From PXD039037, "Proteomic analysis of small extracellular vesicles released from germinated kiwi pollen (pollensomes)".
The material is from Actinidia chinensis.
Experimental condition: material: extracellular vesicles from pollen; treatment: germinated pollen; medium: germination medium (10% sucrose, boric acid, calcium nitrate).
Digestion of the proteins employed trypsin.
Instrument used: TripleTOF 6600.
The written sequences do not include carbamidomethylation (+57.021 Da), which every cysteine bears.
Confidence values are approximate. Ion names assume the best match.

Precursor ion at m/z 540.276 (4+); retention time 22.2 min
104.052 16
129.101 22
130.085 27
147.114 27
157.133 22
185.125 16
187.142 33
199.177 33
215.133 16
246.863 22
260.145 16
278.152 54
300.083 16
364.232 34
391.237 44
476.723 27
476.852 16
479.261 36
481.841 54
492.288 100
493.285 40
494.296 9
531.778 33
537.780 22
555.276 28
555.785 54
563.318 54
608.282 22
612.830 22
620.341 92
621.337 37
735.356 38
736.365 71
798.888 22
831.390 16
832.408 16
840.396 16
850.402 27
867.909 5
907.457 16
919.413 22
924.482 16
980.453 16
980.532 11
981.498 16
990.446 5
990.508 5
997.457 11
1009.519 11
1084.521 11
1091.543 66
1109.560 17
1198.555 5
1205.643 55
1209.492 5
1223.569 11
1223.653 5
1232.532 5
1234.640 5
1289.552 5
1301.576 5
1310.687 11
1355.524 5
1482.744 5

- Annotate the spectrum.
  147.114 y1 +K | 278.152 y2 +M | 391.237 y3 +I | 492.288 y4 +T | 563.318 y5 +A | 620.341 y6 +G | 735.356 y7 +D | 364.232 b3 +LIH | 479.261 b4 +D | 907.457 b8 | 1109.560 b10 +TT | 555.276 b10^2 | 129.101 y1-18 | 130.085 y1-17 | 831.390 y8-18 | 919.413 y9-17 | 990.508 b9-18 | 1091.543 b10-18 | 199.177 a2 | 104.052 imm. M

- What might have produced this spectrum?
  LIHDEKGNTTISNDGATIMK
Confidence in the match: 99%

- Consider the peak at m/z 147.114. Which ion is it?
  That peak, m/z 147.114, is y1: the last residue (K), charge 1+.